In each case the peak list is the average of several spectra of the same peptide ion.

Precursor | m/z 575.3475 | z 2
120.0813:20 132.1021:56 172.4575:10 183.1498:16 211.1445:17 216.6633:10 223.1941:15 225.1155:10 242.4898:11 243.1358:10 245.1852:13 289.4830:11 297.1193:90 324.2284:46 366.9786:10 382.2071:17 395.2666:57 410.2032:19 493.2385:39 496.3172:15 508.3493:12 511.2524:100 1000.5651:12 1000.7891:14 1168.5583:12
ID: Q[Gln->pyro-Glu]ANLTPLLAIL 99%
PTMs: cyclisation to pyroglutamate on Q1 | Formula: C54H92N12O15 | Theoretical neutral mass: 1148.6805 Da | Share of listed intensity explained: 75% | Cleavages seen: 5 of 10 | Species: Escherichia coli
Annotated peaks:
511.2524  b5+
297.1193  b3+
395.2666  int. PLLA
132.1021  y1+
324.2284  int. PLL
493.2385  b5-H2O+
410.2032  b4+
382.2071  a4+
211.1445  int. PL
183.1498  int. PL-CO
245.1852  y2+
508.3493  int. PLLAI

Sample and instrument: Sample species: Escherichia coli. The peptide ions were fragmented by HCD.